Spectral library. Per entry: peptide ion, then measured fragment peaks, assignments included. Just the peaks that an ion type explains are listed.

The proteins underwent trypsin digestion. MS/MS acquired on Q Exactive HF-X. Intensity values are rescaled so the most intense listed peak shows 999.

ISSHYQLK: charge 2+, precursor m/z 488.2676
101.071 118 imm(Q)
110.071 510 imm(H)
129.102 966 y(1)-H2O
130.086 604 y(1)-NH3
136.076 167 imm(Y)
147.113 886 y(1)
173.128 495 a(2)
183.113 175 b(2)-H2O
201.123 454 b(2)
225.098 340 internal SH
260.196 293 y(2)
292.129 174 internal YQ
301.129 150 internal HY
312.129 184 internal SSH
344.692 580 y(5)²⁺
370.244 129 y(3)-H2O
371.228 148 y(3)-NH3
379.203 176 y(6)-H2O²⁺
388.162 205 internal SHY
388.207 442 y(6)²⁺
388.253 173 y(3)
422.718 105 y(7)-H2O²⁺
429.187 111 internal HYQ
431.724 795 y(7)²⁺
475.193 164 internal SSHY
516.220 213 internal SHYQ
551.318 724 y(4)
688.383 310 y(5)
716.336 437 b(6)
775.409 501 y(6)
862.440 999 y(7)
Posterior probability: 0.99

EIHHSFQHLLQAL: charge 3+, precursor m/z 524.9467
101.071 290 imm(Q)
102.055 84 a(1)
110.071 999 imm(H)
120.081 437 imm(F)
132.102 808 y(1)
203.139 249 y(2)
215.138 171 a(2)
235.107 58 internal SF
251.150 63 internal IH
259.128 117 b(4)²⁺
362.182 88 b(3)-H2O
380.192 129 b(3)
499.732 433 b(8)-H2O²⁺
508.737 613 b(8)²⁺
556.273 228 b(9)-H2O²⁺
565.279 442 b(9)²⁺
612.817 89 b(10)-H2O²⁺
621.823 121 b(10)²⁺
685.850 96 b(11)²⁺
851.414 82 a(7)
861.398 166 b(7)-H2O
879.406 214 b(7)
1016.465 88 b(8)
1129.557 60 b(9)
Posterior probability: 0.99

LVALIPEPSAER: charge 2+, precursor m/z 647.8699
102.055 78 imm(E)
157.133 55 internal AL-CO
158.092 31 y(1)-NH3
171.112 40 internal VA
175.119 200 y(1)
185.092 37 internal PS
185.128 68 internal AL
185.165 244 a(2)
199.107 33 internal PE-CO
199.180 60 internal LI-CO
213.159 216 b(2)
227.102 50 internal PE
227.175 49 internal LI
284.196 448 b(3)
298.212 119 internal ALI
369.285 122 a(4)
393.192 32 y(7)²⁺
397.280 165 b(4)
542.256 29 y(5)-NH3
559.283 223 y(5)
768.352 29 y(7)-NH3
785.378 999 y(7)
898.461 135 y(8)
1011.547 71 y(9)
1082.582 117 y(10)
Posterior probability: 0.99